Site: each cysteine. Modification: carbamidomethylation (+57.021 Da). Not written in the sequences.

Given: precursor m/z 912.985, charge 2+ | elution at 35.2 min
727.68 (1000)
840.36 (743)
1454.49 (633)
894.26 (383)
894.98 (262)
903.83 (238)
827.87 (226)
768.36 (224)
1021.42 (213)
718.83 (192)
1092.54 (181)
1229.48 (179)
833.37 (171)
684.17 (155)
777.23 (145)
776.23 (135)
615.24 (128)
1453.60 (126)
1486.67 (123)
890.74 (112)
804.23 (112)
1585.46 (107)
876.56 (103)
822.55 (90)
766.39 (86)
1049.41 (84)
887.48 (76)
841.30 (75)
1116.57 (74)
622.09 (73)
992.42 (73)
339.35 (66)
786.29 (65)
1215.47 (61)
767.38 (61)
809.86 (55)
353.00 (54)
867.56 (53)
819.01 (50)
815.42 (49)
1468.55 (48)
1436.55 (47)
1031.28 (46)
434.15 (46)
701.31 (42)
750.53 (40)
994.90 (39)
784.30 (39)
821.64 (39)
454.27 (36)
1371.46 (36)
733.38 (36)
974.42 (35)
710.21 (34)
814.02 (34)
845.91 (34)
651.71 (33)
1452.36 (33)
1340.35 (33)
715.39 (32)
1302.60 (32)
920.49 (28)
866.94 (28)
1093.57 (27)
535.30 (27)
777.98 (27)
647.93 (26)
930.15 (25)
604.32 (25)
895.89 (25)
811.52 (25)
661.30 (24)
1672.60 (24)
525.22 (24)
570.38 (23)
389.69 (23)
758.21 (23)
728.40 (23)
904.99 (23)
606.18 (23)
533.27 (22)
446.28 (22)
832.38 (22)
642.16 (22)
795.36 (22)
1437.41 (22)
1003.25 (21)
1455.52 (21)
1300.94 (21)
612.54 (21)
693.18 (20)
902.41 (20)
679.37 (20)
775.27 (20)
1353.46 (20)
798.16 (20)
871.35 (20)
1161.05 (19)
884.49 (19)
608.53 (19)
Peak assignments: 454.27 y4, 525.22 y5 +A, 622.09 y6 +P, 776.23 y8 +PG, 833.37 y9 +G, 920.49 y10 +S, 1021.42 y11 +T, 1092.54 y12 +A, 1229.48 y13 +H, 615.24 y13 2+, 1454.49 y15 +PQ, 727.68 y15 2+, 777.23 y16 2+ +V, 733.38 b7, 804.23 b8 +A, 992.42 b10 +TS, 1049.41 b11 +G, 1371.46 b15, 1486.67 b16 +D, 1585.46 b17 +V, 1672.60 b18 +S, 661.30 y7-H2O, 758.21 y8-H2O, 815.42 y9-H2O, 902.41 y10-H2O, 1436.55 y15-H2O, 718.83 y15-H2O 2+, 768.36 y16-H2O 2+, 353.00 b4-H2O, 715.39 b7-H2O, 786.29 b8-H2O, 887.48 b9-H2O, 974.42 b10-H2O, 1031.28 b11-H2O, 1353.46 b15-H2O, 1468.55 b16-H2O, 827.87 y17 2+ or b18-H2O 2+, 903.83 precursor-H2O 2+, 1093.57 y12 13C, 1437.41 y15-H2O 13C, 1455.52 y15 13C
Best match: VATVPQHATSGPGPADVSK(+6)
Certainty: 99%
Modified residues: a heavy SILAC label on K19
Elemental formula: C72[13C]6H127N23O27
Calculated mass: 1823.9473 Da
Cleavages seen: 14 of 18
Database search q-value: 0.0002
Source protein: Filamin-A (Flna, Q8BTM8)
Protein positions: 2541-2559
Organism: Mus musculus
Observed mass: 1823.955 Da

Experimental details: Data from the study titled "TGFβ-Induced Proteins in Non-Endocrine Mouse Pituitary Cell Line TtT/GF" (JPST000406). The specimen is from Mus musculus. enzyme=trypsin. The measurements were made on LTQ Orbitrap. Expect fragment mass errors of up to 0.5 m/z.